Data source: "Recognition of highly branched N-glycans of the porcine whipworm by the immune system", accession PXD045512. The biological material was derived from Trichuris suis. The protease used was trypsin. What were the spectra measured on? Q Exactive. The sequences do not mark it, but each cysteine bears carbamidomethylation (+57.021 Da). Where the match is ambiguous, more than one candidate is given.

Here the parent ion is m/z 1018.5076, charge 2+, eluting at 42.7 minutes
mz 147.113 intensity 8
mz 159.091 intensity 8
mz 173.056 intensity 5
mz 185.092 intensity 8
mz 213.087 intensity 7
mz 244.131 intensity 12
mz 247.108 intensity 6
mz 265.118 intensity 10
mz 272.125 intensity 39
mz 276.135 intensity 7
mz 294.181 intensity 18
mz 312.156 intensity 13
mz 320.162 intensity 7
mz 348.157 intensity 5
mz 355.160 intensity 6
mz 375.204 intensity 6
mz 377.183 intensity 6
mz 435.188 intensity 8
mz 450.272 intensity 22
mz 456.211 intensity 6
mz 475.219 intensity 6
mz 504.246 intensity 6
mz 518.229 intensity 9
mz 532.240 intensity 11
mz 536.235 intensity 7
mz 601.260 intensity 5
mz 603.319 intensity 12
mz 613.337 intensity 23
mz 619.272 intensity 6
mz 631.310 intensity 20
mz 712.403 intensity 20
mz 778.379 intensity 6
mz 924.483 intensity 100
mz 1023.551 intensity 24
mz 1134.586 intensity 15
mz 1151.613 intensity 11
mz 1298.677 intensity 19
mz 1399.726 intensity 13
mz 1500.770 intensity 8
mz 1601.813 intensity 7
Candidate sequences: {"DGVYTTTFQVPDVYGVFK": "99%"}
PTMs: none
Elemental formula: C96H138N20O29
Theoretical neutral mass: 2034.9939 Da
Matched intensity: 90%
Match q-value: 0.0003
Order not shown by the fragments: D1-G2, P11-D12, G15-V16
Identified fragments:
mz 147.113 intensity 8 (y1)
mz 159.091 intensity 8 (none)
mz 173.056 intensity 5 (b2)
mz 185.092 intensity 8 (int(PD-CO))
mz 213.087 intensity 7 (int(PD))
mz 244.131 intensity 12 (a3)
mz 247.108 intensity 6 (int(YT-H2O))
mz 265.118 intensity 10 (int(YT))
mz 272.125 intensity 39 (b3)
mz 276.135 intensity 7 (int(FQ))
mz 294.181 intensity 18 (y2)
mz 312.156 intensity 13 (int(VPD))
mz 320.162 intensity 7 (int(GVY))
mz 348.157 intensity 5 (none)
mz 355.160 intensity 6 (none)
mz 375.204 intensity 6 (int(FQV))
mz 377.183 intensity 6 (int(TFQ))
mz 435.188 intensity 8 (b4)
mz 450.272 intensity 22 (y4)
mz 456.211 intensity 6 (none)
mz 475.219 intensity 6 (int(PDVY))
mz 504.246 intensity 6 (none)
mz 518.229 intensity 9 (b5-H2O)
mz 532.240 intensity 11 (int(PDVYG))
mz 536.235 intensity 7 (b5)
mz 601.260 intensity 5 (none)
mz 603.319 intensity 12 (none)
mz 613.337 intensity 23 (y5)
mz 619.272 intensity 6 (b6-H2O)
mz 631.310 intensity 20 (int(PDVYGV))
mz 712.403 intensity 20 (y6)
mz 778.379 intensity 6 (none)
mz 924.483 intensity 100 (y8)
mz 1023.551 intensity 24 (y9)
mz 1134.586 intensity 15 (y10-NH3)
mz 1151.613 intensity 11 (y10)
mz 1298.677 intensity 19 (y11)
mz 1399.726 intensity 13 (y12)
mz 1500.770 intensity 8 (y13)
mz 1601.813 intensity 7 (y14)